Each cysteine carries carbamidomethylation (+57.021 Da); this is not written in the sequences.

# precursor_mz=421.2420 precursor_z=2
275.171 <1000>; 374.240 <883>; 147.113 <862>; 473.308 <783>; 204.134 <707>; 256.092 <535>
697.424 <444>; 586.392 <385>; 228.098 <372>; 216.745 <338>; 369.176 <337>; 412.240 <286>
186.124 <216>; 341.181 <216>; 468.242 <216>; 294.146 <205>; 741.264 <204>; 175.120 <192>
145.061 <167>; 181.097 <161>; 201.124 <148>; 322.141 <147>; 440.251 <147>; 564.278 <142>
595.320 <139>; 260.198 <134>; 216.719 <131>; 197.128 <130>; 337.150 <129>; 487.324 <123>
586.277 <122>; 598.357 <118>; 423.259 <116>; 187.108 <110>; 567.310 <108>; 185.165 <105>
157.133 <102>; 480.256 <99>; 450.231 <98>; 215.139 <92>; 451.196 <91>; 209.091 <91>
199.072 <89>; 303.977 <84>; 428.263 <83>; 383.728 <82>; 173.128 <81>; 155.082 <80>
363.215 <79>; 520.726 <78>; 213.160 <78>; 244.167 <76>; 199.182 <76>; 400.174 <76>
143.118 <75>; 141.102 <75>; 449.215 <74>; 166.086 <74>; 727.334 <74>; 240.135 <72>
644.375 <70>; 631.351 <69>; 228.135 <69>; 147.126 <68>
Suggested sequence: GSE[-18.0106]LVVAGK [low, 45%]; GSE[-18.0106]IVVAGK [low, 45%]
I/L variants: identical fragment masses.
Observed mass: 840.469 Da
Assigned peaks for the leading candidate:
145.061  b(2)
147.113  y(1)
185.165  int. LV-28
186.124  y(2)-18
187.108  y(2)-17
199.072  int. SE[-18.0106]
204.134  y(2)
213.160  int. LV
228.098  a(3)
228.135  int. VAG
256.092  b(3)
275.171  y(3)
341.181  a(4)
369.176  b(4)
374.240  y(4)
383.728  y(8)-18^2+
412.240  precursor-18^2+
423.259  int. E[-18.0106]LVV
440.251  a(5)
450.231  b(5)-18
468.242  b(5)
473.308  y(5)
567.310  b(6)
586.392  y(6)
697.424  y(7)

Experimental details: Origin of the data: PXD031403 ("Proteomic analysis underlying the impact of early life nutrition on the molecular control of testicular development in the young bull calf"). The sample comes from Bos taurus. Sample details: material: testes parenchyma. For digestion, trypsin was used. Spectra were recorded on Q Exactive using HCD fragmentation.